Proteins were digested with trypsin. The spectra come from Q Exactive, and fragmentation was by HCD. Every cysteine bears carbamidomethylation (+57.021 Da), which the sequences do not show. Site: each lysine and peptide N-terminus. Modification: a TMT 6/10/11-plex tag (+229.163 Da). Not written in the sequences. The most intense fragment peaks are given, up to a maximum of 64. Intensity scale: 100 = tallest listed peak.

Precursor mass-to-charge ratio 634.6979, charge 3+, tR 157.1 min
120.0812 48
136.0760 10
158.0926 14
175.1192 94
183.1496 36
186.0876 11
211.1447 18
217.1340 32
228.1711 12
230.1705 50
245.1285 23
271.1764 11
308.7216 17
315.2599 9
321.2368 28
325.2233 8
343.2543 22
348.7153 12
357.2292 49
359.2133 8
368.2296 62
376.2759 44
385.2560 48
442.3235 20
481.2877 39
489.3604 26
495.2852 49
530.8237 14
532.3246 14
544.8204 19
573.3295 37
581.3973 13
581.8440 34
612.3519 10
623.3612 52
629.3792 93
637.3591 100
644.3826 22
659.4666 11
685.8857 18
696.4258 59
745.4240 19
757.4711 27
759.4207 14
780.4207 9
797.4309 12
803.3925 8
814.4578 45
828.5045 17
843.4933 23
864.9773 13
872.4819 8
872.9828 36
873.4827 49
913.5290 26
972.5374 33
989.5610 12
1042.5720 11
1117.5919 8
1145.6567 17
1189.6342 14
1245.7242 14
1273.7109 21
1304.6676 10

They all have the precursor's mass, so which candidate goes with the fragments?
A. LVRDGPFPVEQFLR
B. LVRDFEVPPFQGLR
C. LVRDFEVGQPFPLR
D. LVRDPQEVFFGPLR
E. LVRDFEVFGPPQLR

C: LVRDFEVGQPFPLR. Compare the matched b and y ions: 7 for A, 13 for B, 22 for C, 9 for D and 13 for E.

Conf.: near certain, 99%
Interpreted peaks:
mz,ion
120.0812,imm(F)
158.0926,y1-NH3
175.1192,y1
183.1496,int(PL-CO)
186.0876,int(GQ)
211.1447,int(PL)
217.1340,int(PF-CO)
230.1705,whole tag
245.1285,int(PF)
271.1764,y2-NH3
315.2599,a1
343.2543,b1
348.7153,b4-NH3++
357.2292,b4++
368.2296,y3-NH3
385.2560,y3
442.3235,b2
495.2852,b6++
532.3246,y4
544.8204,b7++
573.3295,b8++
581.3973,b3-NH3
612.3519,y5-NH3
629.3792,y5
637.3591,b9++
685.8857,b10++
696.4258,b4-NH3
759.4207,b11++
780.4207,y13++
797.4309,y7-NH3
814.4578,y7
843.4933,b5-NH3
913.5290,y8
972.5374,b6-NH3
989.5610,b6
1042.5720,y9
1145.6567,b8
1189.6342,y10
1245.7242,a9
1273.7109,b9
1304.6676,y11